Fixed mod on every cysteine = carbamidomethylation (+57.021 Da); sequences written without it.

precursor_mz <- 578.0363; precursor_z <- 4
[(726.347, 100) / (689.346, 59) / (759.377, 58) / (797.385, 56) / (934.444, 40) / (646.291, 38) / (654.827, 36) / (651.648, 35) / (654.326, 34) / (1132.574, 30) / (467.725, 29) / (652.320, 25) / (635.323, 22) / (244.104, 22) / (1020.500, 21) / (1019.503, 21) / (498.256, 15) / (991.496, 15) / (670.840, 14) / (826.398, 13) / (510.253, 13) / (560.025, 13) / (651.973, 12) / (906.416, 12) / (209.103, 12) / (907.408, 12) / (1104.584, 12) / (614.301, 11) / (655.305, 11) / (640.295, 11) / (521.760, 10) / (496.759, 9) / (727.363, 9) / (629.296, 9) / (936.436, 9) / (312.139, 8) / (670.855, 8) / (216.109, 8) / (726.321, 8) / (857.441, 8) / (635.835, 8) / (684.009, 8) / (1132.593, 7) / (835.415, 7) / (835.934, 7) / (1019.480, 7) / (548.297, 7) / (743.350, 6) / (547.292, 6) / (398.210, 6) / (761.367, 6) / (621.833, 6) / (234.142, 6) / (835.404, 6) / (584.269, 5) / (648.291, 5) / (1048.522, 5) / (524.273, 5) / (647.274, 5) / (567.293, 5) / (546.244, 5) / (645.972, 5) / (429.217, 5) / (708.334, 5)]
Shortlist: {"GWINYRPDPYIHAPMTYSK": "99%"}
Modified residues: none; Theoretical neutral mass: 2308.1099 Da; Precursor mass error: +2.7 ppm; Intensity explained: 43%; Bonds covered: 10 of 18; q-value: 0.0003; Protein: FAD-binding PCMH-type domain-containing protein (NEF87_004856, A0ABY6I174); Organism: Candidatus Lokiarchaeum; Measured neutral mass: 2308.116 Da; Residues whose order the peaks leave open: G1-W2, N4-D8, P9-Y10, T16-Y17, S18-K19
Annotated peaks: 209.103 is int(HA) | 234.142 is y2 | 467.725 is y8²⁺ | 498.256 is y4 | 524.273 is y9²⁺ | 629.296 is y5 | 651.648 is y16³⁺ | 654.326 is y11²⁺ | 654.827 is y11²⁺ M+1 | 689.346 is y17³⁺ | 708.334 is y6-H2O | 726.347 is y6 | 797.385 is y7 | 934.444 is y8

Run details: The sample analysed here came from Candidatus Lokiarchaeum ossiferum. Sample conditions: material: formaldehyde-crosslinked cell lysate; treatment: anti-Lokiactin antibody pull-down; extract: immunoprecipitation, on-bead digest. Protein digestion was performed with trypsin. The mass spectrometer was timsTOF HT.